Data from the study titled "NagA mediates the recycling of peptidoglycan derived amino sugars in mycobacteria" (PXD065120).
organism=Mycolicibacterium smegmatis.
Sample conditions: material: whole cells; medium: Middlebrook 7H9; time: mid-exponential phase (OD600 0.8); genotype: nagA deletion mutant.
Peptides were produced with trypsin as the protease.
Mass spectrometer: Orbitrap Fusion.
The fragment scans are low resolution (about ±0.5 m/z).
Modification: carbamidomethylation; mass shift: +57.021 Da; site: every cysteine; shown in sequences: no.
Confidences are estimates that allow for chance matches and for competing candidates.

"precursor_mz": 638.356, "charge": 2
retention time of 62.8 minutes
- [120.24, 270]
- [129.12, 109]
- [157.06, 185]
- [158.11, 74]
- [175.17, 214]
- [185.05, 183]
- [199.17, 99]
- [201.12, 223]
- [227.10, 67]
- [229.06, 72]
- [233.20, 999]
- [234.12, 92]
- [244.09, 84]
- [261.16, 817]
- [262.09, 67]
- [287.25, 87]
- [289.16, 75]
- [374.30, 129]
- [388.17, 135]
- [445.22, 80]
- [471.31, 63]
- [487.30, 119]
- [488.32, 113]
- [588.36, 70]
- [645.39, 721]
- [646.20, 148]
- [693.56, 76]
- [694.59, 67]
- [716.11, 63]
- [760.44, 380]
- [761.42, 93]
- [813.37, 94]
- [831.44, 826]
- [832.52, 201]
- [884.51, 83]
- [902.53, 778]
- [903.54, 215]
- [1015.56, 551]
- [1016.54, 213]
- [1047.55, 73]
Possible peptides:
1) FLLAADGTVVNR (99%)
Chemical formula: C57H94N16O17
Share of listed intensity explained: 79%
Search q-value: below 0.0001
Protein: Glutathione peroxidase (MSMEI_5679, I7GFS6)
Location: 129-140
Species: Mycolicibacterium smegmatis
Fragment ions: y1-H2O = 157.06, y1 = 175.17, a2 = 233.20, b2 = 261.16, y2 = 289.16, b3 = 374.30, y3 = 388.17, b4 = 445.22, y4 = 487.30, y5 = 588.36, y6 = 645.39, y6 isotope = 646.20, y7 = 760.44, y7 isotope = 761.42, y8-H2O = 813.37, y8 = 831.44, y8 isotope = 832.52, y9-H2O = 884.51, y9 = 902.53, y9 isotope = 903.54, y10 = 1015.56, y10 isotope = 1016.54